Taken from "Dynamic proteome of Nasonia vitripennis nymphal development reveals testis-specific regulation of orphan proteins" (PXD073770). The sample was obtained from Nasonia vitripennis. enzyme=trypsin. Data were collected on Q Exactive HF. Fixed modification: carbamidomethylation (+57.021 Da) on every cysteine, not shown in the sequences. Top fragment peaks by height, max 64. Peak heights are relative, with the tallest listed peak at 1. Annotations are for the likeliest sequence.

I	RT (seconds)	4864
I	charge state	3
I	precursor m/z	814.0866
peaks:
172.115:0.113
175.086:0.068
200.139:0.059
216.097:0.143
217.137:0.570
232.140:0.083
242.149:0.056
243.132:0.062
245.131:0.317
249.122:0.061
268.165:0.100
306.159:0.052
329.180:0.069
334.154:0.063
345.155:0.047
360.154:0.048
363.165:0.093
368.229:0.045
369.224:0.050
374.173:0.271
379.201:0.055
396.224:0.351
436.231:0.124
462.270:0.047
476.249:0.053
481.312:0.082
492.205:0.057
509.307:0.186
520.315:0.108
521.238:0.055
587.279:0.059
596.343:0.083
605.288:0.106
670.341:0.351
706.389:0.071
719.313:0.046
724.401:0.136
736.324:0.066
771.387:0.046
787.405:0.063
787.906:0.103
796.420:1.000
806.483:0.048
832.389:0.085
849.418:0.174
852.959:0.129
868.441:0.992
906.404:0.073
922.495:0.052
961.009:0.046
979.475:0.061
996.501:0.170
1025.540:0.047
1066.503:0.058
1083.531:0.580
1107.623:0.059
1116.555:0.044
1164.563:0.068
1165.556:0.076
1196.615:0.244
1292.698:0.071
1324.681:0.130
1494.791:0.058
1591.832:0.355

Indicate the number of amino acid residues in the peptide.
The peptide has 22 residues.

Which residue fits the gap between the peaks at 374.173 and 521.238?
Peak-to-peak difference 147.065; matches phenylalanine (F), residue mass 147.068.

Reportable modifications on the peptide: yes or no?
None.

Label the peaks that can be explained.
mz,ion
216.10,int(TN)
217.14,a2
232.14,y2
242.15,int(LQ)
243.13,int(LE)
245.13,b2
249.12,int(FT)
268.17,int(IPG)
329.18,int(TNI)
345.16,int(FTN-H2O)
363.17,int(FTN)
374.17,b3
396.22,int(PGLQ)
436.23,y4
476.25,int(FTNI)
492.21,int(EFTN)
509.31,int(PGLQI)
521.24,b4
596.34,int(PGLQIS)
670.34,y6
771.39,y7
787.91,y15-NH3 2+
796.42,y15 2+
832.39,b7-NH3
849.42,b7
852.96,y16 2+
868.44,y8
979.48,y9-NH3
996.50,y9
1066.50,y10-NH3
1083.53,y10
1196.62,y11
1324.68,y12
1494.79,y14
1591.83,y15

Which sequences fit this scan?
#1 MLEFTNIPGLQISQPTPHGFGR (prob. 99%)

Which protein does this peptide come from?
Small ribosomal subunit protein eS17 (100115357, A0A7M7GAB1), residues 108 to 129.

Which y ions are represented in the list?
y2, y4, y6, y7, y8, y9, y10, y11, y12, y14, y15 and y16.

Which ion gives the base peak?
What appears at m/z 796.420 is y15 2+, namely the last 15 residues (PGLQISQPTPHGFGR), charge 2+.